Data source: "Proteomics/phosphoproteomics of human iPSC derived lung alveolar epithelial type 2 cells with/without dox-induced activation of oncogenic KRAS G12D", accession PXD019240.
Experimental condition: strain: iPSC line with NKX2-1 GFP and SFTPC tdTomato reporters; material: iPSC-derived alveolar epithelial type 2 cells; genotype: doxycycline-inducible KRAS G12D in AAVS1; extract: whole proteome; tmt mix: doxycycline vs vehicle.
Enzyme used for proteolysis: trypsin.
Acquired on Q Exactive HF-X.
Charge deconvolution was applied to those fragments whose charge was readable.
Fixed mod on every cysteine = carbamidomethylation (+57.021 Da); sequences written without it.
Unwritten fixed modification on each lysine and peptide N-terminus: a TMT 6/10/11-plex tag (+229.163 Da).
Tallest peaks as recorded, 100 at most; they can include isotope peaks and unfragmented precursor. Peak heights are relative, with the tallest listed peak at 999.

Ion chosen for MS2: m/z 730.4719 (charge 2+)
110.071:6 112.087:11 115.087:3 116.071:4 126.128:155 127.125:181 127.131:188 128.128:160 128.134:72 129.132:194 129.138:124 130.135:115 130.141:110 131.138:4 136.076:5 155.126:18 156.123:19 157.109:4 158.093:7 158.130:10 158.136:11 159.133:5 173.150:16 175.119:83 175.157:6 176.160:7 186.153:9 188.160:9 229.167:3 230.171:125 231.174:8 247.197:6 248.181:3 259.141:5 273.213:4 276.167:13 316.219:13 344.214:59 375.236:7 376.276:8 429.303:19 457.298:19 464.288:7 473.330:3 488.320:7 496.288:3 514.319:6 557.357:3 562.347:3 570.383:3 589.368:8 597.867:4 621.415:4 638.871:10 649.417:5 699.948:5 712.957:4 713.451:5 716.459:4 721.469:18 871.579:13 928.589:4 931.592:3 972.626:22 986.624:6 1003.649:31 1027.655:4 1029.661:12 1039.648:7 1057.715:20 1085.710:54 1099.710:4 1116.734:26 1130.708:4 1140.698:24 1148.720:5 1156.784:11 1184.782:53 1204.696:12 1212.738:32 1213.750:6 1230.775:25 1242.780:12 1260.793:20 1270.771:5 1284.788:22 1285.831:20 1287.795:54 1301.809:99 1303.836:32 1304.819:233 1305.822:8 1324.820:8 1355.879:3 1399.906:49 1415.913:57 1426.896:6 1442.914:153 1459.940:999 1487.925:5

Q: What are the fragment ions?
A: 112.087 = imm R-NH3 | 126.128 = reporter ion | 127.125 = reporter ion | 127.131 = reporter ion | 128.128 = reporter ion | 128.134 = reporter ion | 129.132 = reporter ion | 129.138 = reporter ion | 130.135 = reporter ion | 130.141 = reporter ion | 131.138 = reporter ion | 157.109 = y1-H2O+ | 158.093 = y1-NH3+ | 175.119 = y1+ | 230.171 = intact tag | 231.174 = intact tag M+1 | 259.141 = y2-NH3+ | 276.167 = y2+ | 316.219 = a1+ | 344.214 = b1+ | 375.236 = y3+ | 429.303 = a2+ | 457.298 = b2+ | 488.320 = y4+ | 514.319 = b3+ | 589.368 = y5+ | 721.469 = prec-H2O++ | 871.579 = b4+ | 972.626 = b5+ | 986.624 = y7-NH3+ | 1003.649 = y7+ | 1057.715 = a6+ | 1085.710 = b6+ | 1099.710 = y8-NH3+ | 1116.734 = y8+ | 1156.784 = a7+ | 1184.782 = b7+ | 1285.831 = b8+ | 1459.940 = prec+

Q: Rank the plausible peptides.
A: NIGKTLVTR
Posterior probability: 99%

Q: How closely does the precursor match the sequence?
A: The error is +0.3 ppm, given a calculated m/z of 730.4717.

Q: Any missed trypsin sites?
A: 1 altogether: after K4.